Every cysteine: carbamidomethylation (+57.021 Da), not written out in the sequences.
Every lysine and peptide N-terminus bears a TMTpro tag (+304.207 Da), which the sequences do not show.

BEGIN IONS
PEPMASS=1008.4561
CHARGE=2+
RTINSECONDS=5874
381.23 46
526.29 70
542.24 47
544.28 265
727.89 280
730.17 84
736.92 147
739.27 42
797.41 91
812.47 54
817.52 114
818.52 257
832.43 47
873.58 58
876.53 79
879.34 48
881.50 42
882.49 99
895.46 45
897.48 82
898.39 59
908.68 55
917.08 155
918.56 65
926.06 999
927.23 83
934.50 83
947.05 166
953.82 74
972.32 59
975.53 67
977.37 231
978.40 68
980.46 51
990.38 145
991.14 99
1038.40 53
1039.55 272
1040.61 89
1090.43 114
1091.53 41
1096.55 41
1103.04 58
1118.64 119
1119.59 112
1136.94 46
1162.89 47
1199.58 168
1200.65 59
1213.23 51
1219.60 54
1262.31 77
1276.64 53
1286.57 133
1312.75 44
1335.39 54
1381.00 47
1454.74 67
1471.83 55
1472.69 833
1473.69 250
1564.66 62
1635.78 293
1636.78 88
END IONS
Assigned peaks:
- 381.23: y_3
- 544.28: y_4
- 817.52: y_6
- 977.37: y_7
- 1090.43: y_8
- 1219.60: y_9
- 1564.66: y_12
- 797.41: b_4
- 1039.55: b_6
- 1199.58: b_7
- 1286.57: b_8
- 1472.69: b_9
- 1635.78: b_10
- 526.29: y_4-H2O
- 1454.74: b_9-H2O
- 978.40: y_7 13C
- 1040.61: b_6 13C
- 1091.53: y_8 13C
- 1200.65: b_7 13C
- 1473.69: b_9 13C
- 1636.78: b_10 13C
Proposed sequence: FSEEELCSWYQSF
How sure: confident
Elemental formula: C86[13C]7H127N17[15N]2O29S
Theoretical neutral mass: 2014.8943 Da
Backbone bonds with an ion: 8 of 12
Taxon: Homo sapiens
Observed mass: 2014.898 Da
Cleavage: one end was not made by the enzyme
Stretches of unproven order: S2-E4, Q11-F13

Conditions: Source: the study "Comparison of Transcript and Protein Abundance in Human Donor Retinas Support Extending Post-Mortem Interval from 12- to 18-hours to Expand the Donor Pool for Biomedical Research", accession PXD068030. Taxonomy: Homo sapiens. Recorded for this sample: material: retina (macular punch inferior to fovea); mixed in multiplex: post-mortem interval 12 h and 18 h, 7 donors; fraction: high pH fraction 23% acetonitrile. Proteolysis: trypsin. Mass spectrometer Orbitrap Eclipse, fragmentation CID. Expect fragment mass errors of up to 0.5 m/z.